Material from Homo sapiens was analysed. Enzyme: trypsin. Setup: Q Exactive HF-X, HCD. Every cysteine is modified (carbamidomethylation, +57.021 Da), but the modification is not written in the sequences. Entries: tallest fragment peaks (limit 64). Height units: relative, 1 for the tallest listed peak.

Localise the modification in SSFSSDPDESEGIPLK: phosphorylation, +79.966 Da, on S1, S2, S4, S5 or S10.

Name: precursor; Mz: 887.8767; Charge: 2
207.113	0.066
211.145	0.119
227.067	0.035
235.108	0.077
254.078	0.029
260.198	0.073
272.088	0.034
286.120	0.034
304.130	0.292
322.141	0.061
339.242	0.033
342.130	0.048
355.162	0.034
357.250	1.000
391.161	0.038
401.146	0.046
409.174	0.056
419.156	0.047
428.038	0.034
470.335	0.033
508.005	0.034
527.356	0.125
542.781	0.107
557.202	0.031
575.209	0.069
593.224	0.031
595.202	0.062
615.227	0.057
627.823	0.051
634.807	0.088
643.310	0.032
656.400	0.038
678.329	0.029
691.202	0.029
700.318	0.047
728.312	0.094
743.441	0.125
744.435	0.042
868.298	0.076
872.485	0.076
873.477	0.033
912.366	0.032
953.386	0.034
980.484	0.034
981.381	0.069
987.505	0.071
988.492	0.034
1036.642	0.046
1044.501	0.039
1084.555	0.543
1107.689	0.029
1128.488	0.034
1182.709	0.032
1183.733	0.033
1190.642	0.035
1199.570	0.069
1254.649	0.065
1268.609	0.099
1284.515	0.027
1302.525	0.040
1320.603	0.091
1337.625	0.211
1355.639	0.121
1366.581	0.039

Ion(s) b4 at 409.174 and y12 at 1366.581: match for S5, no match for S4. Supporting ion data: b3 at 322.141, b4 at 409.174 and y12 at 1366.581. Fit: S5, not S2. A modification at S5 accounts for b3 at 322.141, b4 at 409.174 and y12 at 1366.581, whereas one at S1 does not. Site = S5; peptide = SSFSS(+79.97)DPDESEGIPLK.

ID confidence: confident, 99%
Peaks accounted for:
y3	357.250
y10	1084.555
b3-H2O	304.130
y5	527.356
y13-H3PO4	1355.639
int IP	211.145
y10^2	542.781
y12-H3PO4	1268.609
y12-H3PO4^2	634.807
int SF	235.108
y2	260.198
y9	987.505
int SF-CO	207.113
b3	322.141
int PDESEG	615.227
b4	409.174
int PDE	342.130
y12	1366.581
b4-H2O	391.161
y6	656.400
y4	470.335
y3-H2O	339.242
b6-H3PO4	593.224
b6	691.202